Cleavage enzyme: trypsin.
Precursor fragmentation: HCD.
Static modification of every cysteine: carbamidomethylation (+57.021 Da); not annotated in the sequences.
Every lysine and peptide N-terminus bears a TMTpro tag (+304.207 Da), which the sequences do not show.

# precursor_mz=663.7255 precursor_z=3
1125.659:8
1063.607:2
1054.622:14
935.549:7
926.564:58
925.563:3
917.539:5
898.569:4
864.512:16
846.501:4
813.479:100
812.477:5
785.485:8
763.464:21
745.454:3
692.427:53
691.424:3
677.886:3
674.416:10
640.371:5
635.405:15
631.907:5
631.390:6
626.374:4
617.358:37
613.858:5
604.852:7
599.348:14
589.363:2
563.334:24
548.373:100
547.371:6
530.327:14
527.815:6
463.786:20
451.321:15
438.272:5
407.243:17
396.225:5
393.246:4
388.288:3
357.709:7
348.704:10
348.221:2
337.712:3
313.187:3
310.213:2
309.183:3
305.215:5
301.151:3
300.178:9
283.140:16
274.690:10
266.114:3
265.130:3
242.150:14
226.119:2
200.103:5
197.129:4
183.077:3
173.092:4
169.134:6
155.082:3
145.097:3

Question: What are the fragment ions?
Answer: 145.10 internal AT-CO; 155.08 internal AT-H2O; 169.13 internal PV-CO; 173.09 internal AT; 197.13 internal PV; 200.10 internal QA; 242.15 internal IQ; 274.69 y2++; 283.14 internal QAT-H2O; 301.15 internal QAT; 305.22 intact tag; 310.21 internal PVI; 313.19 internal IQA; 337.71 y4-H2O++; 438.27 internal PVIQ; 451.32 y1+; 530.33 b2+; 548.37 y2+; 589.36 a3+; 599.35 b3-H2O+; 617.36 b3+; 635.41 y3+; 674.42 y4-H2O+; 692.43 y4+; 745.45 y5-H2O+; 763.46 y5+; 785.49 a5+; 813.48 b5+; 846.50 y6-H2O+; 864.51 y6+; 898.57 a6+; 917.54 y7-H2O+; 926.56 b6+; 935.55 y7+; 1054.62 b7+; 1063.61 y8+; 1125.66 b8+

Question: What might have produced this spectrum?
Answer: PQSPVIQATAGSPK (secure)

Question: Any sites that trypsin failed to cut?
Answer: Count: 0.

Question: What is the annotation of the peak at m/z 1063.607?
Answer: The ion y8+ accounts for m/z 1063.607: the last 8 residues (QATAGSPK), charge 1+.